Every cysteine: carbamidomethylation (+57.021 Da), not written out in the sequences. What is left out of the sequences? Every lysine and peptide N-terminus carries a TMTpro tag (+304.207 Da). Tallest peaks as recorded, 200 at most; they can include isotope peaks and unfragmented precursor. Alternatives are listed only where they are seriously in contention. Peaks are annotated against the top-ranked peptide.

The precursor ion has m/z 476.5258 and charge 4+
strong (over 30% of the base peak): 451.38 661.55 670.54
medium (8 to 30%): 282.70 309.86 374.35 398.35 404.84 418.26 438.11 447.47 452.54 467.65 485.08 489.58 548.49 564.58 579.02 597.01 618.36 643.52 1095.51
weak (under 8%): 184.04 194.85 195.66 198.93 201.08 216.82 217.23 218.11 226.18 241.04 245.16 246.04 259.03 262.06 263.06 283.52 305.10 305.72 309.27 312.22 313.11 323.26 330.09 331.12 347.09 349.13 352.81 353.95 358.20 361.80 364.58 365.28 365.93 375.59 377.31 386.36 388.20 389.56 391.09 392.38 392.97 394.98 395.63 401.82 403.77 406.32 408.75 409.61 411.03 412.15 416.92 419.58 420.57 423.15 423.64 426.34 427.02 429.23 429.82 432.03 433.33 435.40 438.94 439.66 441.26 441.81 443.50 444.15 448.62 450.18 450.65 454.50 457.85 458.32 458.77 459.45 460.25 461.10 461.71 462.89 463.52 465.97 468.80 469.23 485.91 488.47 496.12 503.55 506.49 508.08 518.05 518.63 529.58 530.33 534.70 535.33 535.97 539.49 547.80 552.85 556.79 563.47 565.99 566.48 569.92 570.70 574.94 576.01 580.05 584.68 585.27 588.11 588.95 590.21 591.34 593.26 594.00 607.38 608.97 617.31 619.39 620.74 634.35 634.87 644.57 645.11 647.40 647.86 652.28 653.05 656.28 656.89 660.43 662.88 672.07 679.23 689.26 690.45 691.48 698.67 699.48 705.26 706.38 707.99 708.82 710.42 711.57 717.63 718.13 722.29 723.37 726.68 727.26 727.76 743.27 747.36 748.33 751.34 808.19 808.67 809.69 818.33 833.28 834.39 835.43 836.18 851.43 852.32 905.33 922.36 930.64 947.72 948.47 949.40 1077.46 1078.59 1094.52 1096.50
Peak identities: 451.38 [y1], 226.18 [y1++], 564.58 [y2], 282.70 [y2++], 711.57 [y3], 808.67 [y4], 404.84 [y4++], 535.33 [y6++], 579.02 [y7++], 643.52 [y8++], 707.99 [y9++], 418.26 [b1], 489.58 [b2], 618.36 [b3], 309.86 [b3++], 747.36 [b4], 374.35 [b4++], 948.47 [b6], 1095.51 [b7], 548.49 [b7++], 597.01 [b8++], 670.54 [b9++], 661.55 [b9-H2O++], 452.54 [y1 iso1], 619.39 [b3 iso1], 809.69 [y4 iso1], 949.40 [b6 iso1], 1096.50 [b7 iso1]
Best match: IAEESNFPFIK
Reliability: 99%
Modifications: only the fixed ones
Theoretical neutral mass: 1902.0748 Da
Backbone bonds with an ion: 10 of 10
From protein: Vesicle-fusing ATPase (Nsf, P46460)
Residues: 556-566
Organism: Mus musculus
Neutral mass: 1902.074 Da
Order taken from the database: none

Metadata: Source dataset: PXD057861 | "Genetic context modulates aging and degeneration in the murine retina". Organism of origin: Mus musculus. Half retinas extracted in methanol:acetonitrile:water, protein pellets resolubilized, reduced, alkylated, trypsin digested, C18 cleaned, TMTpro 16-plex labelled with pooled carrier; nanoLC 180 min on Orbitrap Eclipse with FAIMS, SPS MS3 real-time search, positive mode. Experimental condition: material: retina; mixed conditions: nine mouse strains at 4, 12 and 18 months, both sexes, plus pooled carrier channel. The peptides result from digestion with trypsin. The instrument was Orbitrap Eclipse, and the fragmentation method was CID. Fragments were measured at unit resolution, so match them within 0.5 m/z.